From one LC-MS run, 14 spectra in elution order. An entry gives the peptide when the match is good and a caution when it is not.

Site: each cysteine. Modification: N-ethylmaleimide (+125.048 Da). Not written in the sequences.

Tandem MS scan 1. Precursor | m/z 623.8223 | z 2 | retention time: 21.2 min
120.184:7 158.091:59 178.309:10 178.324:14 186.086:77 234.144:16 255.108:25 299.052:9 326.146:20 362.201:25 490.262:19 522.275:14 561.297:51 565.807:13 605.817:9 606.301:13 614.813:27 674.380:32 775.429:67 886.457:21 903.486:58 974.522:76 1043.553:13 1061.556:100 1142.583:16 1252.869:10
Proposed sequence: NASAQTIAQGASK
Certainty: secure
Fragment matches: 158.091 = a2, 186.086 = b2, 234.144 = y2, 255.108 = b3-H2O, 326.146 = b4-H2O, 362.201 = y4, 490.262 = y5, 522.275 = y11-H2O²⁺, 561.297 = y6, 614.813 = prec-H2O²⁺, 674.380 = y7, 775.429 = y8, 886.457 = y9-NH3, 903.486 = y9, 974.522 = y10, 1043.553 = y11-H2O, 1061.556 = y11

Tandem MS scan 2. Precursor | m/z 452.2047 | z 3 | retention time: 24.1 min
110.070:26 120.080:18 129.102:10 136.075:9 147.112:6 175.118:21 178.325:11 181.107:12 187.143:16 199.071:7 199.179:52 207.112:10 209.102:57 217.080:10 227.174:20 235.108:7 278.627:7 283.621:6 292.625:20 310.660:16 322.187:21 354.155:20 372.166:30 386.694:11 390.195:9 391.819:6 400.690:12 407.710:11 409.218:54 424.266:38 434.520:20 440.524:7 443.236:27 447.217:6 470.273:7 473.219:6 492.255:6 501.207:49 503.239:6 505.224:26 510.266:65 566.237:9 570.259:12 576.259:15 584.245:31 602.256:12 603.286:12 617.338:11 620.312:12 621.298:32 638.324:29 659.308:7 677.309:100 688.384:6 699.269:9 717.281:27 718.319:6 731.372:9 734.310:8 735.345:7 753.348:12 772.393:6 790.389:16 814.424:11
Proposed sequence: HAYETDQTSFR
Certainty: secure
Fragment matches: 110.070 = immonium H, 120.080 = immonium F, 136.075 = immonium Y, 175.118 = y1, 181.107 = a2, 199.071 = TD-H2O internal, 207.112 = AY-CO internal, 209.102 = b2, 217.080 = TD internal, 235.108 = AY internal, 292.625 = b5-H2O²⁺, 310.660 = y5-H2O²⁺, 322.187 = y2, 354.155 = b3-H2O, 372.166 = b3, 409.218 = y3, 492.255 = y4-H2O, 501.207 = b4, 510.266 = y4, 584.245 = b5-H2O, 602.256 = b5, 620.312 = y5-H2O, 621.298 = y5-NH3, 638.324 = y5, 699.269 = b6-H2O, 717.281 = b6, 735.345 = y6-H2O, 753.348 = y6

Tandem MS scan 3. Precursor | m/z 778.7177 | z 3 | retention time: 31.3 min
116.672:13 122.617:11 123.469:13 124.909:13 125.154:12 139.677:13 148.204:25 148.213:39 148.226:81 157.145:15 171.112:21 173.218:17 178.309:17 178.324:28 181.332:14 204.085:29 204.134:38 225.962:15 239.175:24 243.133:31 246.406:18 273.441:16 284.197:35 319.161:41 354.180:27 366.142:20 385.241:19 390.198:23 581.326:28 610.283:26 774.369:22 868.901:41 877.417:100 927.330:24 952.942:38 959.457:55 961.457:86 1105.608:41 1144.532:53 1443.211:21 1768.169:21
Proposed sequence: VALEPAPQQQQGQGQQQQADGK
Certainty: probable
Fragment matches: 171.112 = b2, 204.134 = y2, 243.133 = LE internal, 284.197 = b3, 319.161 = y3, 390.198 = y4, 581.326 = b6, 774.369 = y7, 868.901 = y16-NH3²⁺, 877.417 = y16²⁺, 952.942 = y18-NH3²⁺, 959.457 = y9, 961.457 = y18²⁺, 1144.532 = y11

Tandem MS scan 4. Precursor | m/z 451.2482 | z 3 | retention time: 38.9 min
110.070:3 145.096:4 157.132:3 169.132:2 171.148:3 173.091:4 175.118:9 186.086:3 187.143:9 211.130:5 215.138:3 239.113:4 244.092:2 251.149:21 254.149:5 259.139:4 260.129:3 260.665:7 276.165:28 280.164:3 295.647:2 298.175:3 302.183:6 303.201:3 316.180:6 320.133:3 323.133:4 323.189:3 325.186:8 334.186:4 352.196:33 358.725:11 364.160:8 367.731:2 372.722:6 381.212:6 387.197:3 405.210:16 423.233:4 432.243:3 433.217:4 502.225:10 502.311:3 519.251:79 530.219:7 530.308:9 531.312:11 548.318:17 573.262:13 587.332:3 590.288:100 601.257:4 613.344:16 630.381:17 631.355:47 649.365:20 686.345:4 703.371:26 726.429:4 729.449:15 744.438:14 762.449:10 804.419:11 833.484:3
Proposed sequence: GQAYVALSRATSK
Certainty: uncertain
Other possibilities: TLPSLHLQASER (outside chance)
Fragment matches (first sequence): 145.096 = AT-CO internal, 173.091 = AT internal, 186.086 = b2, 239.113 = b3-H2O, 316.180 = y6-H2O²⁺, 325.186 = y6²⁺, 372.722 = y7-H2O²⁺, 405.210 = AYVA internal, 432.243 = y12³⁺, 502.225 = b5-NH3, 519.251 = b5, 548.318 = y10²⁺, 573.262 = b6-NH3, 590.288 = b6, 631.355 = y6-H2O, 649.365 = y6, 686.345 = b7-NH3, 703.371 = b7, 744.438 = y7-H2O, 762.449 = y7, 833.484 = y8

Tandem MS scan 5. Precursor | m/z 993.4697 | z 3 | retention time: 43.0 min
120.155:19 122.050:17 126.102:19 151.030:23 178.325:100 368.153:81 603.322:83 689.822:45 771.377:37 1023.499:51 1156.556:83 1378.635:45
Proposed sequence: (-17.03)-QQQLGEPPRQEPTQPEEPAHDPYAPR
Certainty: uncertain
Fragment matches: 368.153 = b3, 603.322 = y5, 689.822 = y12²⁺, 1023.499 = y9, 1156.556 = y20²⁺, 1378.635 = y12

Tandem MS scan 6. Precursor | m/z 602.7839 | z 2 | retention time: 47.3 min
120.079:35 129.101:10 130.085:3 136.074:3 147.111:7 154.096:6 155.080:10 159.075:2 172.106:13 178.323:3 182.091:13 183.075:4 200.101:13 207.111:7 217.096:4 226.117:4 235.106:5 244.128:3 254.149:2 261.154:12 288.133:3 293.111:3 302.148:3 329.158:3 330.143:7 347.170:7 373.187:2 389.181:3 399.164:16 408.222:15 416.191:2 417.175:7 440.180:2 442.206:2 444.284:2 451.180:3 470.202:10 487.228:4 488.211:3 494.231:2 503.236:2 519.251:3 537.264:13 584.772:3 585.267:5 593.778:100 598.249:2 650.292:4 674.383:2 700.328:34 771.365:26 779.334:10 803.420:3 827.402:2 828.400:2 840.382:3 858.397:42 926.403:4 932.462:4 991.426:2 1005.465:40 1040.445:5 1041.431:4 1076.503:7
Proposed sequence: QAFSAYEFNK
Certainty: secure
Fragment matches: 120.079 = immonium F, 129.101 = y1-H2O, 130.085 = y1-NH3, 136.074 = immonium Y, 147.111 = y1, 159.075 = SA internal, 172.106 = a2, 182.091 = b2-H2O, 183.075 = b2-NH3, 200.101 = b2, 207.111 = FS-CO internal, 217.096 = FS-H2O internal, 235.106 = FS internal, 244.128 = y2-NH3, 261.154 = y2, 293.111 = YE internal, 329.158 = b3-H2O, 330.143 = b3-NH3, 347.170 = b3, 408.222 = y3, 416.191 = b4-H2O, 417.175 = b4-NH3, 440.180 = YEF internal, 451.180 = SAYE internal, 487.228 = b5-H2O, 488.211 = b5-NH3, 494.231 = y8-H2O²⁺, 503.236 = y8²⁺, 519.251 = y4-H2O, 537.264 = y4, 593.778 = prec-H2O²⁺, 650.292 = b6-H2O, 700.328 = y5, 771.365 = y6, 779.334 = b7-H2O, 840.382 = y7-H2O, 858.397 = y7, 926.403 = b8-H2O, 1005.465 = y8, 1040.445 = b9-H2O, 1041.431 = b9-NH3, 1076.503 = y9

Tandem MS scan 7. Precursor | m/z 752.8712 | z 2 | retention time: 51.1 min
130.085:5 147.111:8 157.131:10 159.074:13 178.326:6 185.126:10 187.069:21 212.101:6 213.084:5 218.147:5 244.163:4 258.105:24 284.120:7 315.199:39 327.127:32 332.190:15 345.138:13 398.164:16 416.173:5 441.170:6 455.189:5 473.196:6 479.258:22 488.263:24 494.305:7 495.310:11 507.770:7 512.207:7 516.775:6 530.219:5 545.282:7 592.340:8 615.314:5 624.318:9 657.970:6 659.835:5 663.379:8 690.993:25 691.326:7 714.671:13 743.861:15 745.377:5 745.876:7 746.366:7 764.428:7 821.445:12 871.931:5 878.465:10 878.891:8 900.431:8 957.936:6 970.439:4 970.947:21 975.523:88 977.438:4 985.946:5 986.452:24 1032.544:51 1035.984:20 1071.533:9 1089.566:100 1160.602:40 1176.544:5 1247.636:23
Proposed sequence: DAASAGGPGGTALFGGAK
Certainty: secure
Fragment matches: 130.085 = y1-NH3, 147.111 = y1, 157.131 = AL-CO internal, 159.074 = a2, 185.126 = AL internal, 187.069 = b2, 212.101 = GGP internal, 218.147 = y2, 258.105 = b3, 327.127 = b4-H2O, 332.190 = y4, 345.138 = b4, 398.164 = b5-H2O, 416.173 = b5, 455.189 = b6-H2O, 473.196 = b6, 479.258 = y5, 488.263 = y11²⁺, 507.770 = y12-H2O²⁺, 512.207 = b7-H2O, 516.775 = y12²⁺, 530.219 = b7, 545.282 = y13²⁺, 592.340 = y6, 615.314 = y15-H2O²⁺, 624.318 = y15²⁺, 659.835 = y16²⁺, 663.379 = y7, 743.861 = prec-H2O²⁺, 764.428 = y8, 821.445 = y9, 878.465 = y10, 975.523 = y11, 1032.544 = y12, 1071.533 = y13-H2O, 1089.566 = y13, 1160.602 = y14, 1247.636 = y15

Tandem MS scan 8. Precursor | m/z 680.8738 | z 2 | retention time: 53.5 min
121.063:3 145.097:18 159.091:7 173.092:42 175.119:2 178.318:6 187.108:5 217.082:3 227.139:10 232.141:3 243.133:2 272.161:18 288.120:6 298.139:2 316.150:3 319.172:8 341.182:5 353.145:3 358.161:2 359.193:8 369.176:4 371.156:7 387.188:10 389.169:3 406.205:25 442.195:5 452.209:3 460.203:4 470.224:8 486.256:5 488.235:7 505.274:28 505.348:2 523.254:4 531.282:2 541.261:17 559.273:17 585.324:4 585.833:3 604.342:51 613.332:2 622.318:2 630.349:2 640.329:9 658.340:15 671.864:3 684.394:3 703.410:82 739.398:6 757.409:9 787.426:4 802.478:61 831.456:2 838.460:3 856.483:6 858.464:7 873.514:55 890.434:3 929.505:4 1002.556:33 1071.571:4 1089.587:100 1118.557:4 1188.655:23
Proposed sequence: TAVSEAVVVVSSGR
Certainty: secure
Fragment matches: 145.097 = a2, 173.092 = b2, 175.119 = y1, 187.108 = VS internal, 217.082 = SE internal, 232.141 = y2, 272.161 = b3, 288.120 = SEA internal, 298.139 = VSE-H2O internal, 316.150 = VSE internal, 319.172 = y3, 341.182 = b4-H2O, 359.193 = b4, 387.188 = AVSE internal, 406.205 = y4, 470.224 = b5-H2O, 488.235 = b5, 505.274 = y5, 541.261 = b6-H2O, 559.273 = b6, 585.833 = y12-H2O²⁺, 604.342 = y6, 630.349 = y13²⁺, 640.329 = b7-H2O, 658.340 = b7, 671.864 = prec-H2O²⁺, 703.410 = y7, 739.398 = b8-H2O, 757.409 = b8, 802.478 = y8, 838.460 = b9-H2O, 856.483 = b9, 873.514 = y9, 1002.556 = y10, 1071.571 = y11-H2O, 1089.587 = y11, 1188.655 = y12

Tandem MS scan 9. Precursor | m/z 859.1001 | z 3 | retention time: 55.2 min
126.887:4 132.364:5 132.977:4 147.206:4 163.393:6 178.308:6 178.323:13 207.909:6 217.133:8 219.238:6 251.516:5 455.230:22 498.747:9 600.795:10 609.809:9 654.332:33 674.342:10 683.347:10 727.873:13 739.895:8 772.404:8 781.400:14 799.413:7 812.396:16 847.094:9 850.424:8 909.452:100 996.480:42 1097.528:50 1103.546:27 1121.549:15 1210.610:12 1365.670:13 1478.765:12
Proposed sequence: ISNPLHTSPSSPFLTSPSAPSASHR
Certainty: probable
Fragment matches: 455.230 = y9²⁺, 498.747 = y10²⁺, 600.795 = b12-H2O²⁺, 609.809 = b12²⁺, 654.332 = y6, 674.342 = b13-H2O²⁺, 683.347 = b13²⁺, 727.873 = y14²⁺, 739.895 = b14²⁺, 781.400 = b15-H2O²⁺, 812.396 = y8, 909.452 = y9, 996.480 = y10, 1097.528 = y11, 1103.546 = b11-H2O, 1121.549 = b11, 1210.610 = y12, 1365.670 = b13, 1478.765 = b14

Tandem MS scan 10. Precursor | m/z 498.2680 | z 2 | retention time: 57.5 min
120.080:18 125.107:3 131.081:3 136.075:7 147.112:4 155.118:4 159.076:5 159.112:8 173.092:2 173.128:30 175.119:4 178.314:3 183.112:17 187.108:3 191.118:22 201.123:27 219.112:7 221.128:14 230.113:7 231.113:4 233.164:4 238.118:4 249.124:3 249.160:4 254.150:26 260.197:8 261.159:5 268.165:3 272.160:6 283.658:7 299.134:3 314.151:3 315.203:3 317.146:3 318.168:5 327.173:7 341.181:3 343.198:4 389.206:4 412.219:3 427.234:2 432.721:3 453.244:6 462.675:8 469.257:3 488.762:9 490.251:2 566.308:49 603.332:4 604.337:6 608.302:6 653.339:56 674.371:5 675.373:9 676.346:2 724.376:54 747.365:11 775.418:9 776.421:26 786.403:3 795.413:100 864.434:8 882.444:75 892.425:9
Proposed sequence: LSAASPFFR
Certainty: secure
Fragment matches: 120.080 = immonium F, 131.081 = SA-CO internal, 159.076 = SA internal, 173.128 = a2, 175.119 = y1, 183.112 = b2-H2O, 201.123 = b2, 230.113 = SAA internal, 254.150 = b3-H2O, 272.160 = b3, 283.658 = y4²⁺, 315.203 = a4, 317.146 = SAAS internal, 318.168 = y5-H2O²⁺, 327.173 = y5²⁺, 343.198 = b4, 389.206 = y7-H2O²⁺, 412.219 = b5-H2O, 432.721 = y8-H2O²⁺, 469.257 = y3, 566.308 = y4, 653.339 = y5, 724.376 = y6, 795.413 = y7, 864.434 = y8-H2O, 882.444 = y8

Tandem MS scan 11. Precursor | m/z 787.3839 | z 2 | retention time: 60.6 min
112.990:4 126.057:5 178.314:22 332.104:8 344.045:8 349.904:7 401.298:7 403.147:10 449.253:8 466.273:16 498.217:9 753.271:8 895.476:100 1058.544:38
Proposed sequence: SEDALYPNFAPPPR
Certainty: probable
Fragment matches: 332.104 = b3, 403.147 = b4, 449.253 = y4-NH3, 466.273 = y4, 498.217 = b5-H2O, 895.476 = y8, 1058.544 = y9

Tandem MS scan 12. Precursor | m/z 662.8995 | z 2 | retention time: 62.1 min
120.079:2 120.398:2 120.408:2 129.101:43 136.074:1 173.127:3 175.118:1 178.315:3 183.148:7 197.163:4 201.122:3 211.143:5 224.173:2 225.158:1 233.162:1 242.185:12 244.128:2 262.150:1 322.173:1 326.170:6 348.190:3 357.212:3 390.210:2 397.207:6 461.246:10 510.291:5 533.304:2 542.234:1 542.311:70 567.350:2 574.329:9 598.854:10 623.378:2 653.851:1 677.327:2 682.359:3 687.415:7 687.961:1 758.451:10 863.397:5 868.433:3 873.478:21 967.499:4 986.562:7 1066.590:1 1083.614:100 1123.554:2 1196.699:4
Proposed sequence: KIPLDALIAQSR
Certainty: secure
Fragment matches: 175.118 = y1, 183.148 = IP-CO internal, 211.143 = IP internal, 224.173 = b2-H2O, 225.158 = b2-NH3, 242.185 = b2, 262.150 = y2, 326.170 = PLD internal, 390.210 = y3, 397.207 = PLDA internal, 461.246 = y4, 510.291 = PLDAL internal, 533.304 = y10-H2O²⁺, 542.311 = y10²⁺, 567.350 = b5, 574.329 = y5, 598.854 = y11²⁺, 623.378 = PLDALI internal, 687.415 = y6, 758.451 = y7, 873.478 = y8, 986.562 = y9, 1066.590 = y10-NH3, 1083.614 = y10, 1196.699 = y11

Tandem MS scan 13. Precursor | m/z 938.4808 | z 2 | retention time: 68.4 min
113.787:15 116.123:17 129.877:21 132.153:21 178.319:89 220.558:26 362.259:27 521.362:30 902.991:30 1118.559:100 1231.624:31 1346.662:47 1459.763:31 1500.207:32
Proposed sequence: GPVYIDLPSHSLSTFSR
Certainty: probable
Fragment matches: 1118.559 = y10, 1231.624 = y11, 1346.662 = y12, 1459.763 = y13

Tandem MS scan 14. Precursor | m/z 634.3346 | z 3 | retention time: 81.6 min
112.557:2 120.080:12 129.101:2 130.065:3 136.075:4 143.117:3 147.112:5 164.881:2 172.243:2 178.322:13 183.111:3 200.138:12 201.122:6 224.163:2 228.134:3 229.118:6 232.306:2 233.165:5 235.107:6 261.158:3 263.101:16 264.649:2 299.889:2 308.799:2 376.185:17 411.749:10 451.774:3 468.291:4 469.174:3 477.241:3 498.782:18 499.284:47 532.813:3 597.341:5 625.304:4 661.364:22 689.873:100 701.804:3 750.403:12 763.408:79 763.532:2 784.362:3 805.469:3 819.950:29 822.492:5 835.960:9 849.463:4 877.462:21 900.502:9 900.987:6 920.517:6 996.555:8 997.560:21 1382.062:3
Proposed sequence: FDLFGGAEELPPSLRPR
Certainty: secure
Fragment matches: 120.080 = immonium F, 183.111 = SL-H2O internal, 201.122 = SL internal, 229.118 = DL internal, 233.165 = LF-CO internal, 235.107 = a2, 261.158 = LF internal, 263.101 = b2, 376.185 = b3, 411.749 = y7²⁺, 468.291 = y8²⁺, 532.813 = y9²⁺, 661.364 = y12²⁺, 689.873 = y13²⁺, 763.408 = y14²⁺, 805.469 = y7-NH3, 819.950 = y15²⁺, 822.492 = y7, 877.462 = y16²⁺

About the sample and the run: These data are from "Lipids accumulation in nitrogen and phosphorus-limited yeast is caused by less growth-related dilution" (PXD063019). Species in the dataset: Yarrowia lipolytica and Rhodotorula toruloides. Conditions of this sample: strain: IFO0880; material: cells; method: label-free data-dependent acquisition, Orbitrap Fusion Lumos. Enzyme used for proteolysis: trypsin. The technique used to fragment the peptides was HCD.